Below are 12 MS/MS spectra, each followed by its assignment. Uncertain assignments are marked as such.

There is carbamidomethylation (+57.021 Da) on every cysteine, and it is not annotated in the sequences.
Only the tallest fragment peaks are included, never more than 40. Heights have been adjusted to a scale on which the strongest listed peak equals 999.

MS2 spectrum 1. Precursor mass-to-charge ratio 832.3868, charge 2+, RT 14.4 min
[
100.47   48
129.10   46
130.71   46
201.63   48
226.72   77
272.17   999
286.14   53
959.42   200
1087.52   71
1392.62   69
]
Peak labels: 272.17 -> y2+ +PR, 959.42 -> y8+, 1087.52 -> y9+ +K, 1392.62 -> b12+, 286.14 -> b3-H2O+
Potential peptides:
#1 TTTWSKPTMQDDPR	possible
Precursor neutral mass: 1662.759 Da

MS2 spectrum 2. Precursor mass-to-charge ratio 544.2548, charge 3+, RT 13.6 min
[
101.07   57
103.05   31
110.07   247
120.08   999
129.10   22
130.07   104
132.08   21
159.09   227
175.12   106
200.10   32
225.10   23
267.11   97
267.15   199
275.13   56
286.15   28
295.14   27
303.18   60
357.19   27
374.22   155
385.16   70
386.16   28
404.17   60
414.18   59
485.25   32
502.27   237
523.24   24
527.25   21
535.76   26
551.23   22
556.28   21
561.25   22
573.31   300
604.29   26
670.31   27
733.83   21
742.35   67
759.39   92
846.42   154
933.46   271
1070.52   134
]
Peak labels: 175.12 -> y1+ +R, 303.18 -> y2+ +Q, 374.22 -> y3+ +A, 502.27 -> y4+ +Q, 573.31 -> y5+ +A, 759.39 -> y6+ +W, 846.42 -> y7+ +S, 933.46 -> y8+ +S, 1070.52 -> y9+ +H, 535.76 -> y9++, 604.29 -> y10++ +H, 742.35 -> y12++ +FE, 295.14 -> b2+ +FF, 561.25 -> b4+ +EH, 286.15 -> y2-NH3+, 357.19 -> y3-NH3+, 485.25 -> y4-NH3+, 556.28 -> y5-NH3+, 733.83 -> y12-NH3++, 267.15 -> a2+, 200.10 -> int(AQ), 225.10 -> int(HS), 267.11 -> int(EH), 275.13 -> int(HH), 386.16 -> int(EHH-H2O), 404.17 -> int(EHH), 414.18 -> int(FEH), 551.23 -> int(FEHH), 101.07 -> imm(Q), 110.07 -> imm(H), 120.08 -> imm(F), 159.09 -> imm(W)
Potential peptides:
#1 FFEHHSSWAQAQR	confident
Molecular formula: C74H99N23O20
Error: -0.7 ppm
Share of listed intensity explained: 92%
Bond coverage: 12 of 12
Source protein: C-type mannose receptor 2 (Mrc2, Q64449)
Protein positions: 838-850
Taxon: Mus musculus
Precursor neutral mass: 1629.743 Da
Order not shown by the fragments: none

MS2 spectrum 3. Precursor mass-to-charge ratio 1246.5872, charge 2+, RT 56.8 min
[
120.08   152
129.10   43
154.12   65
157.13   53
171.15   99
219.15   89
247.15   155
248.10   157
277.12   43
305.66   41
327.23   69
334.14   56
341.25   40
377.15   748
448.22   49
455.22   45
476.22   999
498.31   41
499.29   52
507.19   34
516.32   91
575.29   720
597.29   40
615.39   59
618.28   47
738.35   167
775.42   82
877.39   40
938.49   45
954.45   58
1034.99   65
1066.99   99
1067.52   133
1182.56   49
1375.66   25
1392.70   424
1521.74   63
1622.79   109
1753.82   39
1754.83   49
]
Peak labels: 597.29 -> y5+, 954.45 -> y8+ +DEL, 1066.99 -> y18++, 247.15 -> b2+ +FV, 129.10 -> y1-H2O+, 1375.66 -> y12-NH3+, 1521.74 -> y13-H2O+, 1034.99 -> y18-CH4SO++, 219.15 -> a2+, 120.08 -> imm(F)
Potential peptides:
#1 FVIPDFM(+15.99)SFTSHIDELYESAK	probable
Molecular formula: C115H166N24O36S
Error: -0.8 ppm
Share of listed intensity explained: 15%
Bond coverage: 4 of 20
Source protein: Glutaminase kidney isoform, mitochondrial (Gls, D3Z7P3)
Protein positions: 224-244
Taxon: Mus musculus
Precursor neutral mass: 2491.160 Da
Order not shown by the fragments: F1-V2, P4-I13, D14-L16, Y17-K21

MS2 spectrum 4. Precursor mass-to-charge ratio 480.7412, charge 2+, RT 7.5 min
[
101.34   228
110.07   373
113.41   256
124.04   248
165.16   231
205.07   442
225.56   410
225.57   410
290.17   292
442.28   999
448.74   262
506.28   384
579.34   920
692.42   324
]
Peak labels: 506.28 -> y4+, 205.07 -> b2+ +GM(+15.99), 442.28 -> y4-CH4SO+, 579.34 -> y5-CH4SO+, 692.42 -> y6-CH4SO+, 448.74 -> prec-CH4SO++, 110.07 -> imm(H)
Potential peptides:
#1 GM(+15.99)LHALM(+15.99)R	probable
Molecular formula: C39H69N13O11S2
Error: -0.3 ppm
Share of listed intensity explained: 64%
Bond coverage: 2 of 7
Source protein: Kidney mitochondrial carrier protein 1 (Slc25a30, Q9CR58)
Protein positions: 51-58
Taxon: Mus musculus
Precursor neutral mass: 959.468 Da
Order not shown by the fragments: G1-M2, L3-H4, A5-R8

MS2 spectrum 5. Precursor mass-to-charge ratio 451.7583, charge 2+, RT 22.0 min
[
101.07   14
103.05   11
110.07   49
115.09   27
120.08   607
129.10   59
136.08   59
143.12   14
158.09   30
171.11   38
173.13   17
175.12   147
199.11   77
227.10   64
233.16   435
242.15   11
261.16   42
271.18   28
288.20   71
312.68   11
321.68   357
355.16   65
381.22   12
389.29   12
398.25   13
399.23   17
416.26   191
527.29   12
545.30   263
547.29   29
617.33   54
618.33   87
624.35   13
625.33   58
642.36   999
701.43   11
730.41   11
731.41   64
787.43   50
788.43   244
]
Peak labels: 175.12 -> y1+ +R, 288.20 -> y2+ +L, 416.26 -> y3+ +Q, 545.30 -> y4+ +E, 642.36 -> y5+ +P, 321.68 -> y5++, 261.16 -> b2+ +FL, 158.09 -> y1-NH3+, 271.18 -> y2-NH3+, 398.25 -> y3-H2O+, 399.23 -> y3-NH3+, 527.29 -> y4-H2O+, 624.35 -> y5-H2O+, 625.33 -> y5-NH3+, 312.68 -> y5-H2O++, 233.16 -> a2+, 199.11 -> int(PE-CO), 227.10 -> int(PE), 242.15 -> int(QL), 355.16 -> int(PEQ), 101.07 -> imm(Q), 120.08 -> imm(F)
Potential peptides:
#1 FLPEQLR	confident
Molecular formula: C42H67N11O11
Error: -0.1 ppm
Share of listed intensity explained: 81%
Bond coverage: 5 of 6
Source protein: Large ribosomal subunit protein mL37 (Mrpl37, Q921S7)
Protein positions: 304-310
Taxon: Mus musculus
Precursor neutral mass: 901.502 Da
Order not shown by the fragments: F1-L2

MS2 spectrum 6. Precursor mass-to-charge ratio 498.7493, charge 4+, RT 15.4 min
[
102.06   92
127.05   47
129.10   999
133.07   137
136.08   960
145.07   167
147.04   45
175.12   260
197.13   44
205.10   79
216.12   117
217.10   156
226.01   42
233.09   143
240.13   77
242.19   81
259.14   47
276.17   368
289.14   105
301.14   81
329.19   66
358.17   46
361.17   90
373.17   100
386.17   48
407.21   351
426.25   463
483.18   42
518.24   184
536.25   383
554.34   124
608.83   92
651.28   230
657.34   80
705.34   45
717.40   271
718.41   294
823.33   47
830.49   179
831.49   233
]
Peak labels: 175.12 -> y1+ +R, 276.17 -> y2+ +T, 407.21 -> y3+ +M, 536.25 -> y4+ +E, 651.28 -> y5+ +D, 823.33 -> y7+ +DG, 242.19 -> b2+ +IK, 259.14 -> y2-NH3+, 518.24 -> y4-H2O+, 102.06 -> imm(E)
Potential peptides:
#1 IKVEKPVVEM(+15.99)DGDEMTR	probable
Molecular formula: C83H142N22O30S2
Error: -1.1 ppm
Share of listed intensity explained: 28%
Bond coverage: 7 of 16
Source protein: Isocitrate dehydrogenase [NADP], mitochondrial (Idh2, P54071)
Protein positions: 44-60
Taxon: Mus musculus
Precursor neutral mass: 1990.968 Da
Order not shown by the fragments: I1-K2, V3-M10, D11-G12

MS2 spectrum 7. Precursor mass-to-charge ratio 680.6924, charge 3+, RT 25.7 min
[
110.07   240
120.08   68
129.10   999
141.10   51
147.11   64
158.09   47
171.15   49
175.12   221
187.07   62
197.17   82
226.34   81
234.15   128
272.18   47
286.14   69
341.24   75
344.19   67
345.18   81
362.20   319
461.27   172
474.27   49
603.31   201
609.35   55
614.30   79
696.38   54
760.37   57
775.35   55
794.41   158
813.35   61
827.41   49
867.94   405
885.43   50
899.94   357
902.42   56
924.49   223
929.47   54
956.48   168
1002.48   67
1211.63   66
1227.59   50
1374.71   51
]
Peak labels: 175.12 -> y1+ +R, 474.27 -> y4+ +AVE, 603.31 -> y5+ +E, 899.94 -> y15++, 956.48 -> y16++ +L, 609.35 -> b5+, 158.09 -> y1-NH3+, 902.42 -> y8-CH4SO+, 1211.63 -> y11-CH4SO+, 867.94 -> y15-CH4SO++, 924.49 -> b16-H2O++, 120.08 -> imm(F)
Potential peptides:
#1 KLFGYRPLVTM(+15.99)DEAVER	probable
Molecular formula: C91H146N24O27S
Error: +2.1 ppm
Share of listed intensity explained: 36%
Bond coverage: 6 of 16
Source protein: Sterol-4-alpha-carboxylate 3-dehydrogenase, decarboxylating (Nsdhl, Q9R1J0)
Protein positions: 334-350
Taxon: Mus musculus
Precursor neutral mass: 2039.055 Da
Order not shown by the fragments: F3-Y5, R6-D12, A14-E16

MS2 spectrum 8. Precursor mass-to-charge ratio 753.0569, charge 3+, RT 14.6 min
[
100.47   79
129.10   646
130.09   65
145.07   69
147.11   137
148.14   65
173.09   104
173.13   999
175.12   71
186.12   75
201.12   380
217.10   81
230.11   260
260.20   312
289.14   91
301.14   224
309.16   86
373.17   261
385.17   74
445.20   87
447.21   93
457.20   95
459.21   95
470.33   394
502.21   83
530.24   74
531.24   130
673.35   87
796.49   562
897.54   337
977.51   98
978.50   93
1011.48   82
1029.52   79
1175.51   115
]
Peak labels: 147.11 -> y1+ +K, 260.20 -> y2+ +L, 470.33 -> y4+ +PL, 796.49 -> y7+ +PTQ, 897.54 -> y8+ +T, 978.50 -> y17++, 201.12 -> b2+ +SI, 673.35 -> b6+, 1175.51 -> b10+, 129.10 -> y1-H2O+, 130.09 -> y1-NH3+, 173.13 -> a2+, 186.12 -> int(GK), 230.11 -> int(TQ), 373.17 -> int(KDE), 502.21 -> int(KDEE)
Potential peptides:
#1 SITQKDEEEDGKTPTQPLLK	probable
Molecular formula: C96H161N25O37
Error: +0.2 ppm
Share of listed intensity explained: 73%
Bond coverage: 9 of 19
Source protein: Solute carrier family 12 member 2 (Slc12a2, P55012)
Protein positions: 965-984
Taxon: Mus musculus
Precursor neutral mass: 2256.149 Da
Order not shown by the fragments: S1-I2, Q4-D6, E7-D10, G11-K12, P14-Q16, P17-L18

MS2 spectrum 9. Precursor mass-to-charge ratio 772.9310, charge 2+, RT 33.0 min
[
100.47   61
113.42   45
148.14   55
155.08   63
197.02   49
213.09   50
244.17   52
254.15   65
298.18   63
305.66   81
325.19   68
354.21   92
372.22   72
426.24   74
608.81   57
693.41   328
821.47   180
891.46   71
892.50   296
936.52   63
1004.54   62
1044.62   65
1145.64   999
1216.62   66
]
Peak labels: 426.24 -> y4+, 693.41 -> y7+ +PGL, 821.47 -> y9+ +GA, 892.50 -> y10+ +A, 1145.64 -> y13+ +PGV, 155.08 -> int(PG), 254.15 -> int(PGV), 325.19 -> int(GLPG)
Potential peptides:
#1 GATGLPGVAGAPGLPGPR	probable
Molecular formula: C68H113N21O20
Error: +0.2 ppm
Share of listed intensity explained: 67%
Bond coverage: 5 of 17
Source protein: Collagen alpha-2(I) chain (Col1a2, Q01149)
Protein positions: 316-333
Taxon: Mus musculus
Precursor neutral mass: 1543.847 Da
Order not shown by the fragments: G1-L5, P6-V8, G10-A11, P12-L14, P15-R18

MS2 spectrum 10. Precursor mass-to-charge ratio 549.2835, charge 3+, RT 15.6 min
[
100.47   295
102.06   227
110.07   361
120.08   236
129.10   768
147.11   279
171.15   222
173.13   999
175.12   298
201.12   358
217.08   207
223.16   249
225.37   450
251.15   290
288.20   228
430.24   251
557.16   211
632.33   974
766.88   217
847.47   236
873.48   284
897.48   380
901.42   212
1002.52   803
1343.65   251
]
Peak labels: 175.12 -> y1+ +R, 288.20 -> y2+ +L, 632.33 -> y5+ +SEQ, 873.48 -> y7+ +QI, 1002.52 -> y8+ +E, 766.88 -> y13++, 201.12 -> b2+ +LS, 901.42 -> b8+, 173.13 -> a2+, 217.08 -> int(SE), 102.06 -> imm(E)
Potential peptides:
#1 LSEGEKEQISEQLR	confident
Molecular formula: C68H116N20O27
Error: -1.9 ppm
Share of listed intensity explained: 52%
Bond coverage: 8 of 13
Source protein: Microtubule-actin cross-linking factor 1, isoforms 1/2/3/4 (Macf1, Q9QXZ0)
Protein positions: 1499-1512
Taxon: Mus musculus
Precursor neutral mass: 1644.829 Da
Order not shown by the fragments: E3-K6, S10-Q12

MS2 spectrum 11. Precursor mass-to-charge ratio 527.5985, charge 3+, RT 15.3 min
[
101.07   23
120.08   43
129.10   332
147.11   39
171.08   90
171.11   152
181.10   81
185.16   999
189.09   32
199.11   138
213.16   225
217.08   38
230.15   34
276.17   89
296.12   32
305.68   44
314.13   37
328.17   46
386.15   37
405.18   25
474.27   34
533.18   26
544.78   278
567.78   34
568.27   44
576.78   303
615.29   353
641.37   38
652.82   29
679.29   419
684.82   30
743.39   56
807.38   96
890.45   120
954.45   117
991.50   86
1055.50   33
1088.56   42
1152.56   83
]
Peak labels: 147.11 -> y1+ +K, 679.29 -> y5+, 807.38 -> y6+ +K, 954.45 -> y7+ +F, 1055.50 -> y8+ +T, 1152.56 -> y9+ +P, 576.78 -> y9++, 684.82 -> y11++ +TD, 213.16 -> b2+ +LV, 129.10 -> y1-H2O+, 230.15 -> y2-CH4SO+, 405.18 -> y3-NH3+, 615.29 -> y5-CH4SO+, 743.39 -> y6-CH4SO+, 890.45 -> y7-CH4SO+, 991.50 -> y8-CH4SO+, 1088.56 -> y9-CH4SO+, 544.78 -> y9-CH4SO++, 567.78 -> y9-H2O++, 652.82 -> y11-CH4SO++, 185.16 -> a2+, 171.11 -> int(PT-CO), 181.10 -> int(PT-H2O), 189.09 -> int(TD-CO), 199.11 -> int(PT), 217.08 -> int(TD), 276.17 -> int(FK), 296.12 -> int(TDP-H2O), 314.13 -> int(TDP), 386.15 -> int(PCQ), 474.27 -> int(PTFK), 533.18 -> int(PCQM(+15.99)), 101.07 -> imm(Q), 120.08 -> imm(F), 568.27 -> y9-H2O++ 13C
Potential peptides:
#1 LVTDPTFKPCQM(+15.99)K	confident
Molecular formula: C69H113N17O21S2
Error: -0.1 ppm
Share of listed intensity explained: 95%
Bond coverage: 7 of 12
Source protein: Presequence protease, mitochondrial (Pitrm1, Q8K411)
Protein positions: 841-853
Taxon: Mus musculus
Precursor neutral mass: 1579.774 Da
Order not shown by the fragments: L1-V2, T3-D4, P9-M12

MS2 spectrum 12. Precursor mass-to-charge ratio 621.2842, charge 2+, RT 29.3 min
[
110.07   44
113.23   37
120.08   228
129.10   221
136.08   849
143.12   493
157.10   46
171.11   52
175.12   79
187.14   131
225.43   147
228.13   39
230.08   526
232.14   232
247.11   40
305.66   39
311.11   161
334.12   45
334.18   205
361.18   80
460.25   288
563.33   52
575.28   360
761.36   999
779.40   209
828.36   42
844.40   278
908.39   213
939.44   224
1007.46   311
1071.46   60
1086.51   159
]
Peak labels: 175.12 -> y1+ +R, 232.14 -> y2+ +G, 361.18 -> y3+ +E, 460.25 -> y4+ +V, 575.28 -> y5+ +D, 761.36 -> y6+ +W, 908.39 -> y7+ +M(+15.99), 1071.46 -> y8+ +Y, 171.11 -> b2+ +GI, 334.18 -> b3+ +Y, 844.40 -> y7-CH4SO+, 1007.46 -> y8-CH4SO+, 143.12 -> a2+, 311.11 -> int(YM(+15.99)), 334.12 -> int(M(+15.99)W), 136.08 -> imm(Y)
Potential peptides:
#1 GIYM(+15.99)WDVEGR	confident
Molecular formula: C55H80N14O17S
Error: -0.7 ppm
Share of listed intensity explained: 68%
Bond coverage: 8 of 9
Source protein: Ornithine aminotransferase, mitochondrial (Oat, P29758)
Protein positions: 67-76
Taxon: Mus musculus
Precursor neutral mass: 1240.554 Da
Order not shown by the fragments: G1-I2

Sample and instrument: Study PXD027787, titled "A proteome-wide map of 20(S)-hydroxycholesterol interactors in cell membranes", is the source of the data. The analysed material came from Mus musculus. The peptides come from proteins digested with trypsin. Ion dissociation was performed by HCD.